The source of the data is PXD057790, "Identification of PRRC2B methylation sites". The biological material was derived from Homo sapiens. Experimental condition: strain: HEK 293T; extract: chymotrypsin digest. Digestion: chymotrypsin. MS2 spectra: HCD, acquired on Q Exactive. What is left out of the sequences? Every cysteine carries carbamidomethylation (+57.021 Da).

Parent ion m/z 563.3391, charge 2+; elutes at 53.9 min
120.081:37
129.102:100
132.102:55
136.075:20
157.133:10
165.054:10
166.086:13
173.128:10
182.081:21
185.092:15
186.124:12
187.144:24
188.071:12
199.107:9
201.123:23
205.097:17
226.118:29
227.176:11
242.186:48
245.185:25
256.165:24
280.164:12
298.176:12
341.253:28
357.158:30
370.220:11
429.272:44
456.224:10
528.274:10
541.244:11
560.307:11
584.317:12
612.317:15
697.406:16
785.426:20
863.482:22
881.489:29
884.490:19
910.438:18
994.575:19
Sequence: LKVPQMPSLL, probability 0.99
Mods: none
Elemental formula: C52H92N12O13S
Precursor mass error: +0.8 ppm
Share of listed intensity explained: 48%
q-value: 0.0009
Protein match: General transcription factor IIH subunit 3 (GTF2H3, Q13889)
Protein positions: 215-224
Organism: Homo sapiens
Residues whose order the peaks leave open: L1-K2, P4-Q5, P7-S8
What each peak is:
| m/z | ion |
|---|---|
| 132.102 | y_1+ |
| 242.186 | b_2+ |
| 429.272 | y_4+ |
| 357.158 | int PQM |
| 881.489 | b_8+ |
| 341.253 | b_3+ |
| 245.185 | y_2+ |
| 863.482 | b_8-H2O+ |
| 785.426 | y_7+ |
| 884.490 | y_8+ |
| 994.575 | b_9+ |
| 697.406 | b_6+ |
| 298.176 | int PSL |
| 280.164 | int PSL-H2O |
| 560.307 | y_5+ |
| 227.176 | y_2-H2O+ |
| 541.244 | int PQMPS |
| 456.224 | int VPQM |